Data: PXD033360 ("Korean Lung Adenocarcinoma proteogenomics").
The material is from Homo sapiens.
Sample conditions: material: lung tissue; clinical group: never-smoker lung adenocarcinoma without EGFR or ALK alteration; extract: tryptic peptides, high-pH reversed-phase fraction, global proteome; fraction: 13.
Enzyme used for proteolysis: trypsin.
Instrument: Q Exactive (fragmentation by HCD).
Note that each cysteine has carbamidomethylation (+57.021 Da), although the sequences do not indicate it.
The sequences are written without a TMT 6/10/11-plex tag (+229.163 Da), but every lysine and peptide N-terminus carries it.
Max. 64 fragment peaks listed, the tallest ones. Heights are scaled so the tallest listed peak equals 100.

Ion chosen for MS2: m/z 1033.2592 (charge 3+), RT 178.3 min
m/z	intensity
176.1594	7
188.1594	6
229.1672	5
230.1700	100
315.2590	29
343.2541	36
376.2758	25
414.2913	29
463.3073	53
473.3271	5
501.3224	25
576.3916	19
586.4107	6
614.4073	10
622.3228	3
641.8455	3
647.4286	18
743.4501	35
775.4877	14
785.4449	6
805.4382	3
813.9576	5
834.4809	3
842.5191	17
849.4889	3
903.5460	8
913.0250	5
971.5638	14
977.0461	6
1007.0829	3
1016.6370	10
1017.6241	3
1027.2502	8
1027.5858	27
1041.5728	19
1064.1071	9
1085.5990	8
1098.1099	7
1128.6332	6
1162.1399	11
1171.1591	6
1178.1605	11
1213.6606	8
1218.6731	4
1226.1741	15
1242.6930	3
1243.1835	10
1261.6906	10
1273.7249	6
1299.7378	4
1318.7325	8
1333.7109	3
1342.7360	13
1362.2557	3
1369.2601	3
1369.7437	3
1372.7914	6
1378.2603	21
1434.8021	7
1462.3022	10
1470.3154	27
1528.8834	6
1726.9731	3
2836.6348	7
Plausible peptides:
1. IASLEVENQSLRGVVQELQQAISK, very strong, 99%
Chemical formula: C129[13C]8H235N35[15N]2O43 | Backbone bonds with an ion: 21 of 23 | Organism: Homo sapiens | Order not shown by the fragments: S10-R12
Labelled peaks:
176.1594	7	?
188.1594	6	?
229.1672	5	?
230.1700	100	cleaved tag
315.2590	29	a1
343.2541	36	b1
376.2758	25	y1
414.2913	29	b2
463.3073	53	y2
473.3271	5	a3
501.3224	25	b3
576.3916	19	y3
586.4107	6	a4
614.4073	10	b4
622.3228	3	?
641.8455	3	?
647.4286	18	y4
743.4501	35	b5
775.4877	14	y5
785.4449	6	b12^2
805.4382	3	b13-17^2
813.9576	5	b13^2
834.4809	3	y13-17^2
842.5191	17	b6
849.4889	3	?
903.5460	8	y6
913.0250	5	b15^2
971.5638	14	b7
977.0461	6	b16^2
1007.0829	3	y16^2
1016.6370	10	y7
1017.6241	3	?
1027.2502	8	prec-18^3
1027.5858	27	prec-17^3
1041.5728	19	b17^2
1064.1071	9	y17^2
1085.5990	8	b8
1098.1099	7	b18^2
1128.6332	6	y18^2
1162.1399	11	b19^2
1171.1591	6	?
1178.1605	11	y19^2
1213.6606	8	b9
1218.6731	4	?
1226.1741	15	b20^2
1242.6930	3	y20^2
1243.1835	10	?
1261.6906	10	b21^2
1273.7249	6	y9
1299.7378	4	?
1318.7325	8	?
1333.7109	3	?
1342.7360	13	y22^2
1362.2557	3	?
1369.2601	3	y23-18^2
1369.7437	3	y23-17^2
1372.7914	6	y10
1378.2603	21	y23^2
1434.8021	7	?
1462.3022	10	?
1470.3154	27	?
1528.8834	6	y12
1726.9731	3	?
2836.6348	7	?